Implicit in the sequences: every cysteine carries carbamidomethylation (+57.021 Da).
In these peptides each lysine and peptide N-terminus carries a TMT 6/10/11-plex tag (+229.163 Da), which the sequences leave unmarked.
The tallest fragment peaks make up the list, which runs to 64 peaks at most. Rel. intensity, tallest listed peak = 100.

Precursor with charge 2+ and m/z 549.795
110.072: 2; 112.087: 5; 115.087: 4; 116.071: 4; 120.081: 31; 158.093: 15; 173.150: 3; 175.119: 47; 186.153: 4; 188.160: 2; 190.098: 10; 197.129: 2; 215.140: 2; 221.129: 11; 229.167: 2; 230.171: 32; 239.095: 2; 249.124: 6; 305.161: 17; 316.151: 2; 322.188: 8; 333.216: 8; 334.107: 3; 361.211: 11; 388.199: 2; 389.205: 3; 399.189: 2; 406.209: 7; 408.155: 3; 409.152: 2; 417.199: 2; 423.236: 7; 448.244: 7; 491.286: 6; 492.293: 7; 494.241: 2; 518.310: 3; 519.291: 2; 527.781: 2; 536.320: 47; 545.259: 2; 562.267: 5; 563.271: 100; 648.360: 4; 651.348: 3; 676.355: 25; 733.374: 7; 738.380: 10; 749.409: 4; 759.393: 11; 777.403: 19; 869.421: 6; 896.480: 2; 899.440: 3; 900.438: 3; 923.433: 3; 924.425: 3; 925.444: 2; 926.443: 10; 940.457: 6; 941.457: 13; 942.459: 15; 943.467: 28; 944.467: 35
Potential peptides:
* MSN[Deamidated]ITFR | 99%
Modified residues: deamidation on N3
Molecular formula: C45[13C]4H80N11[15N]O14S
Theoretical neutral mass: 1097.5742 Da
Neutral mass: 1097.575 Da
Interpreted peaks:
110.072: 2 = ?; 112.087: 5 = R-17 immonium; 115.087: 4 = ?; 116.071: 4 = ?; 120.081: 31 = F immonium; 158.093: 15 = y1-17; 173.150: 3 = ?; 175.119: 47 = y1; 186.153: 4 = ?; 188.160: 2 = ?; 190.098: 10 = ?; 197.129: 2 = int. IT-18; 215.140: 2 = int. IT; 221.129: 11 = int. TF-28; 229.167: 2 = ?; 230.171: 32 = cleaved tag; 239.095: 2 = ?; 249.124: 6 = int. TF; 305.161: 17 = y2-17; 316.151: 2 = int. SN[Deamidated]I; 322.188: 8 = y2; 333.216: 8 = a1; 334.107: 3 = ?; 361.211: 11 = b1; 388.199: 2 = ?; 389.205: 3 = ?; 399.189: 2 = ?; 406.209: 7 = y3-17; 408.155: 3 = ?; 409.152: 2 = ?; 417.199: 2 = int. SN[Deamidated]IT; 423.236: 7 = y3; 448.244: 7 = b2; 491.286: 6 = ?; 492.293: 7 = ?; 494.241: 2 = ?; 518.310: 3 = y4-18; 519.291: 2 = y4-17; 527.781: 2 = ?; 536.320: 47 = y4; 545.259: 2 = b3-18; 562.267: 5 = ?; 563.271: 100 = b3; 648.360: 4 = a4; 651.348: 3 = y5; 676.355: 25 = b4; 733.374: 7 = ?; 738.380: 10 = y6; 749.409: 4 = a5; 759.393: 11 = b5-18; 777.403: 19 = b5; 869.421: 6 = ?; 896.480: 2 = ?; 899.440: 3 = ?; 900.438: 3 = ?; 923.433: 3 = ?; 924.425: 3 = ?; 925.444: 2 = ?; 926.443: 10 = ?; 940.457: 6 = ?; 941.457: 13 = ?; 942.459: 15 = ?; 943.467: 28 = ?; 944.467: 35 = ?

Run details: The sample is from Mus musculus. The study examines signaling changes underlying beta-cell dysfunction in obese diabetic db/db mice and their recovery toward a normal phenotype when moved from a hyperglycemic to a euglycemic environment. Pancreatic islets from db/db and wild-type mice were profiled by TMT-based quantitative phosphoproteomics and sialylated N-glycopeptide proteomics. Conditions of this sample: strain: C57BL/6J; material: pancreatic islets.